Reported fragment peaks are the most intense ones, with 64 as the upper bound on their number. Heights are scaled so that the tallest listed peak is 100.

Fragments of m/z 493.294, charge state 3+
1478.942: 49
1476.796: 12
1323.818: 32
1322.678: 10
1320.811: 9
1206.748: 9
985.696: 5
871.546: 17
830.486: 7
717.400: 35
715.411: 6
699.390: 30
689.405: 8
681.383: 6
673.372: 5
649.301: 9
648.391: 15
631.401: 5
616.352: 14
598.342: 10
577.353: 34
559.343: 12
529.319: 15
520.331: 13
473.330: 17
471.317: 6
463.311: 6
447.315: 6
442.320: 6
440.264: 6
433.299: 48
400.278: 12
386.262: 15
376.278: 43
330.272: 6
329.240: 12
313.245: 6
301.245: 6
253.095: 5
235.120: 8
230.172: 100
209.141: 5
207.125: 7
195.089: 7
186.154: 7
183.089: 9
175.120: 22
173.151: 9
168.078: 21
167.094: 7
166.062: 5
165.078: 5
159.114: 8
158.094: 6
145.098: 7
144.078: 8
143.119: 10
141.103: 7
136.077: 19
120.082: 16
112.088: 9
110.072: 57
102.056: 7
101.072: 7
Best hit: (+229.16)-VAESTLAGSGK(+229.16) (prob. 99%)
Mods: a TMT 6/10/11-plex tag on the N-terminus and a TMT 6/10/11-plex tag on K11; Monoisotopic mass: 1476.8554 Da; Matched intensity: 45%; Protein: Indolepyruvate ferredoxin oxidoreductase family protein (porG, Q0K5W5); Taxon: Cupriavidus necator; Neutral mass: 1476.860 Da; Residues whose order the peaks leave open: none
Assigned peaks:
tag ion	230.172
y2	433.299
y1	376.278
b5	717.400
y4	577.353
b5-H2O	699.390
b3	529.319
y5	648.391
b4	616.352
y3	520.331
b1	329.240
y4-H2O	559.343
b2	400.278
b4-H2O	598.342
a5	689.405
E immonium	102.056
b6	830.486
a1	301.245

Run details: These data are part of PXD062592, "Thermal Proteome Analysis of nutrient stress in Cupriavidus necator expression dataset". The analysed material came from Cupriavidus necator H16. Sample conditions: strain: H16; material: cells. Digestion was done with trypsin. The peptides were measured on Q Exactive. Fragments with a clear isotope pattern were recalculated as singly charged ions.